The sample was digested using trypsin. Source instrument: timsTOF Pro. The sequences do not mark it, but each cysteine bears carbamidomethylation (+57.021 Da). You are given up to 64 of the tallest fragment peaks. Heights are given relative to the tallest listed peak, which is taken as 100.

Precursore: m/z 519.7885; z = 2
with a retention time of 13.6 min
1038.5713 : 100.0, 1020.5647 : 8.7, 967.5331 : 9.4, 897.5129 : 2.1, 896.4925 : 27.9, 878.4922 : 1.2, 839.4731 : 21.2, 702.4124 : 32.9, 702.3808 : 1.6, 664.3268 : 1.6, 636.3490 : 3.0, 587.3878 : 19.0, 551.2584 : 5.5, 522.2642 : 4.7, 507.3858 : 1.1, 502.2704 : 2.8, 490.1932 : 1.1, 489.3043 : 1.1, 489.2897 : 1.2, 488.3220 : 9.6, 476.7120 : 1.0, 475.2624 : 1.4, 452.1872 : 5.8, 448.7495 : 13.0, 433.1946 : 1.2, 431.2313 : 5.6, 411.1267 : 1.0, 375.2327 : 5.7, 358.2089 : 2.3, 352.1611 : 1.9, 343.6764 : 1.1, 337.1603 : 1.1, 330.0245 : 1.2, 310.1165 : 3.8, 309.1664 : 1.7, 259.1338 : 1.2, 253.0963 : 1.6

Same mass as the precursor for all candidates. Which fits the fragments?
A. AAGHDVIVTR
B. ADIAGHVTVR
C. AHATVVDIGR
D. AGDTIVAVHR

Answer: A
How many b and y ions does each candidate match? 11 for A, 2 for B, 1 for C and 1 for D.

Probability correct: 99%
Annotation: a4 at 309.1664, int(GHD) at 310.1165, b4 at 337.1603, int(HDV) at 352.1611, y3-17 at 358.2089, y3 at 375.2327, y8^2+ at 448.7495, b5 at 452.1872, y9-18^2+ at 475.2624, y4 at 488.3220, b6 at 551.2584, y5 at 587.3878, y6 at 702.4124, y7 at 839.4731, y8-18 at 878.4922, y8 at 896.4925, y9 at 967.5331, prec at 1038.5713